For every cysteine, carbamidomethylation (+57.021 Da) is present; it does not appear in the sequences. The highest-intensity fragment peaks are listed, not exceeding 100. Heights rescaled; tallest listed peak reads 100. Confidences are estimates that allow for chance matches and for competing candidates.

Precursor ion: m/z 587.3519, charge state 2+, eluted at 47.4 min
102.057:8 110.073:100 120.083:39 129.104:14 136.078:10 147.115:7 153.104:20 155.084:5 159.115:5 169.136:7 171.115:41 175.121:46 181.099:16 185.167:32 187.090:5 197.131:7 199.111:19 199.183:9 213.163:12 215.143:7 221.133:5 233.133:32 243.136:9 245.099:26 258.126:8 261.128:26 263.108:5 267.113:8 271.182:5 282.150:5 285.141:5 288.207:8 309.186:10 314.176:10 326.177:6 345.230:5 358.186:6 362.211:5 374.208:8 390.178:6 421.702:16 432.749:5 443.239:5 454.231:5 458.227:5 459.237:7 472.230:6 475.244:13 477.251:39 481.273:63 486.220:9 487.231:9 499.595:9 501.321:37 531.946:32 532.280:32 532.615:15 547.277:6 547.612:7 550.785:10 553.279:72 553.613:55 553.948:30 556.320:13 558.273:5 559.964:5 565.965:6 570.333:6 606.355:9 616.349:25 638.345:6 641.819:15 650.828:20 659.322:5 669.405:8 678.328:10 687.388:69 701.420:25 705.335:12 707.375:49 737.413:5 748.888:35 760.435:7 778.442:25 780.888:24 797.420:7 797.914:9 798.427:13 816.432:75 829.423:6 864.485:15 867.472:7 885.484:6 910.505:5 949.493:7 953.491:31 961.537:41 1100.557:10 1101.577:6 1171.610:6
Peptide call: VLPYLLHYR [0.98]
PTMs: none
Error: +15.9 ppm
Backbone bonds with an ion: 5 of 8
Measured neutral mass: 1172.689 Da
Annotated peaks:
175.12 → y1
475.24 → y3
701.42 → y5
864.49 → y6
432.75 → y6 2+
961.54 → y7
481.27 → y7 2+
213.16 → b2
185.17 → a2
110.07 → immonium H
136.08 → immonium Y
Probably mixed in: TPM(ox)LEAFHEADNVLR [z=3] - b2 199.11, y2 288.21, b4 459.24, y4 501.32, y5 616.35, y6 687.39, y7 816.43, y8 953.49, y9 1100.56

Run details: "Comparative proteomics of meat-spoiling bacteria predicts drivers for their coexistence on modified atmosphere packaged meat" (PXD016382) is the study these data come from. Experimental condition: material: bacterial cells; medium: meat simulation medium; time: exponential growth phase. Protein cleavage by trypsin. The fragmentation method was HCD, and the measurements were made on Q Exactive HF-X.